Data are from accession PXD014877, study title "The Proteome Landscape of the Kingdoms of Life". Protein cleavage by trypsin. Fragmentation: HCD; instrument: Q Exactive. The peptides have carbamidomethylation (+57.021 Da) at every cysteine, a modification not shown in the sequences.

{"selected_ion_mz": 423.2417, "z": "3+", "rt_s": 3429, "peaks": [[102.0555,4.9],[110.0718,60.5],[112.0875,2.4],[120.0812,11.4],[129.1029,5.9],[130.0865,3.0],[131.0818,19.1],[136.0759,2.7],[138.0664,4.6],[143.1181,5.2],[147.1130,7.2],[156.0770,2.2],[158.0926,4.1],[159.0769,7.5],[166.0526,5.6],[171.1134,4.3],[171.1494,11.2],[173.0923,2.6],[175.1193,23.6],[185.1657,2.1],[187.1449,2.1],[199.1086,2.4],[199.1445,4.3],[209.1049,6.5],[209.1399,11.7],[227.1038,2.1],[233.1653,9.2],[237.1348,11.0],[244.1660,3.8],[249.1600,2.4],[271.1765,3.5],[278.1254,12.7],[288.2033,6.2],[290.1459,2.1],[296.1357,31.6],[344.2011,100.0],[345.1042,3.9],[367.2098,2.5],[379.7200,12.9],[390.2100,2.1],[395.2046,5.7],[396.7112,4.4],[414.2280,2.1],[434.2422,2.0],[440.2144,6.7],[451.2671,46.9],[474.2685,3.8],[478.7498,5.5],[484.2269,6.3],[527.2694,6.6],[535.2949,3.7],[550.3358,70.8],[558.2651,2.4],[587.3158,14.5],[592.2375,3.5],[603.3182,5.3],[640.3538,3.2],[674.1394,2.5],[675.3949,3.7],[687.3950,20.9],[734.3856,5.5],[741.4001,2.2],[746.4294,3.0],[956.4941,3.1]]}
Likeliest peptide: VVLGGTTIHNTR [firm, 99%]
Modifications: none
Formula: C54H94N18O17
Calculated mass: 1266.7044 Da
Error: -0.9 ppm
Intensity explained: 20%
Bonds covered: 7 of 11
Residues whose order the peaks leave open: G4-T6, N10-T11
Labelled peaks:
- Imm-H, 110.07
- y1, 175.12
- a2, 171.15
- y4, 527.27
- y9²⁺, 478.75
- b2, 199.14
- y1-NH3, 158.09
- y10²⁺, 535.29
- y5, 640.35
- y9, 956.49
- Imm-R-NH3, 112.09
- y6, 741.40
- y3, 390.21